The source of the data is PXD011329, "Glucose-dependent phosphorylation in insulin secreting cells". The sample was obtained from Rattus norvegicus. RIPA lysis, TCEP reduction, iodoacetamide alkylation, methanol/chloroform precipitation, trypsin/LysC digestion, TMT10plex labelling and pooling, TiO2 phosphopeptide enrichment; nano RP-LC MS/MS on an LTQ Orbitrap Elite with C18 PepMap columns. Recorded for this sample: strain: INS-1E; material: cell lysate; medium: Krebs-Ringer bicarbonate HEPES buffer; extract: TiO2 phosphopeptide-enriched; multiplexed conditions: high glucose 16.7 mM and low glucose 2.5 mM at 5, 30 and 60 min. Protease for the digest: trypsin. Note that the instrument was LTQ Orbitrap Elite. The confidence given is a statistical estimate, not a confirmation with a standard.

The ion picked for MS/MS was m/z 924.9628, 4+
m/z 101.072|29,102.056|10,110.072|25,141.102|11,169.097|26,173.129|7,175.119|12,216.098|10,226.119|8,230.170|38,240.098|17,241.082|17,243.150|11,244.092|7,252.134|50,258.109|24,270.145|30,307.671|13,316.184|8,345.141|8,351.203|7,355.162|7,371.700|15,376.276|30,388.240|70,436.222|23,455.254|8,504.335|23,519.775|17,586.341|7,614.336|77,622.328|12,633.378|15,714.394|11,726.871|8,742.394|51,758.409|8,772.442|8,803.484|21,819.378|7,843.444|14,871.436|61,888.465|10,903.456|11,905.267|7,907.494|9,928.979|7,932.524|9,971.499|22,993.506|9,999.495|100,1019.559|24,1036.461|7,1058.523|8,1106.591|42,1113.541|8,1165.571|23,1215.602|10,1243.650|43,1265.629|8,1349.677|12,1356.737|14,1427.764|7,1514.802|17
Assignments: b7 (999.495), b4 (614.336), b2 (388.240), b6 (871.436), b5 (742.394), internal PAT-H2O (252.134), y9 (1243.650), y8 (1106.591), intact tag (230.170), internal PAT (270.145), y1 (376.276), immonium Q (101.072), internal AP (169.097), immonium H (110.072), y7 (1019.559), internal EQ (258.109), y19++ (1165.571), y2 (504.335), a7 (971.499), y5 (803.484), internal EQ-H2O (240.098), y12 (1514.802), y3 (633.378), y10 (1356.737), a6 (843.444), y9++ (622.328), y23++ (1349.677), y11++ (714.394), internal AP-CO (141.102), immonium E (102.056), internal SQ (216.098), y6 (932.524), y16++ (993.506), y18-NH3++ (1113.541), y21++ (1265.629), internal QP (226.119), internal SQE (345.141), internal DQ (244.092), y11 (1427.764), a4 (586.341), internal PEQ (355.162), y15++ (928.979)
Suggested sequence: [TMT6plex]-SAPEQEQPATVSQEEDQVSAIHSSEGLEQK[TMT6plex] - confident
Molecular formula: C149[13C]8H252N40[15N]2O60
Theoretical neutral mass: 3695.8168 Da
Precursor mass error: +1.4 ppm
Intensity explained: 82%
Cleavages seen: 20 of 29
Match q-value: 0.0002
Measured neutral mass: 3695.822 Da